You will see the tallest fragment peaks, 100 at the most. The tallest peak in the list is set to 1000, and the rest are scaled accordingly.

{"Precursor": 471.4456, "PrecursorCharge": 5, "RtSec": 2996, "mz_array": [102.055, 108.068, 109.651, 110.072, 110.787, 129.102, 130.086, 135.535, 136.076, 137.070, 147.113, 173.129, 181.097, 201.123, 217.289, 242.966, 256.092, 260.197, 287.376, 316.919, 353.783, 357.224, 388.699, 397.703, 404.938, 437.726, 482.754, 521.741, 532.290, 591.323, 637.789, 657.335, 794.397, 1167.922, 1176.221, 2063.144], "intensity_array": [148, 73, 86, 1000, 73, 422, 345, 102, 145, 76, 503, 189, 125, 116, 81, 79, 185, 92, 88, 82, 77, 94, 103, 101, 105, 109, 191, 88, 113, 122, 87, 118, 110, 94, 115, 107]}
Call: DGTVTVRYAPTEVGLHEMHIK - fairly confident
Elemental formula: C103H165N29O32S
Monoisotopic mass: 2352.1896 Da
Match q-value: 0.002
Taxon: Mus musculus
Measured neutral mass: 2352.192 Da
Peak assignments: E immonium = 102.06, H immonium = 110.07, y1-H2O = 129.10, y1-NH3 = 130.09, Y immonium = 136.08, y1 = 147.11, internal TV-CO = 173.13, internal TV = 201.12, b3-H2O = 256.09, y2 = 260.20, internal TVR = 357.22, y6-H2O++ = 388.70, y6++ = 397.70, b8-H2O++ = 437.73, y8++ = 482.75, y9++ = 532.29, y5 = 657.34, y6 = 794.40

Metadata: Organism: Mus musculus. Proteolysis: trypsin. Fragmentation technique: HCD.